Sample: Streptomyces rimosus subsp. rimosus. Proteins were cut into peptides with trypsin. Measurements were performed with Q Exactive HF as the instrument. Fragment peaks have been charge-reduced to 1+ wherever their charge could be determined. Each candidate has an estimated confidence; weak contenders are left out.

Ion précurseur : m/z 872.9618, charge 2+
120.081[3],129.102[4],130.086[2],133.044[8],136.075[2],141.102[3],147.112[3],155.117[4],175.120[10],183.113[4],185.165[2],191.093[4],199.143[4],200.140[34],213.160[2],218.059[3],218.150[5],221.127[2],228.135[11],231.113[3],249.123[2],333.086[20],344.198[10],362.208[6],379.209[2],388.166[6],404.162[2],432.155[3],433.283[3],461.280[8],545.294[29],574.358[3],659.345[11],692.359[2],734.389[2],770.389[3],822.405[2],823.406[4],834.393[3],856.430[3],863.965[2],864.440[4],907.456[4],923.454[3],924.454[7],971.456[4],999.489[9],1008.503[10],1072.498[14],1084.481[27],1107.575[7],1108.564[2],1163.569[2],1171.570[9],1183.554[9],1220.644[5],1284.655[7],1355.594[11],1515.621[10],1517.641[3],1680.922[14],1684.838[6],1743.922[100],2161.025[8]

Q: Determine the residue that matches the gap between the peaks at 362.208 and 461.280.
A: The spacing of 99.072 matches valine (V), whose residue mass is 99.068.

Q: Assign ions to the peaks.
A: y9 1072.498; y9-CH4SO 1008.503; y1 175.120; b3-H2O 344.198; y10 1171.570; b4 461.280; y10-CH4SO 1107.575; y11 1284.655; b3 362.208; y8-CH4SO 907.456; precursor-NH3++ 864.440; y8 971.456; a4 433.283; y7-CH4SO 770.389; b2-H2O 231.113; y7 834.393; b5 574.358; imm F 120.081; y12++ 692.359; precursor-H2O++ 863.965; b2 249.123; a2 221.127

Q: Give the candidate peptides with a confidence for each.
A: FTIVIVTHNM[+15.9949]QQAAR - 0.99

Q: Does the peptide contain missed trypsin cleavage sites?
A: No, none.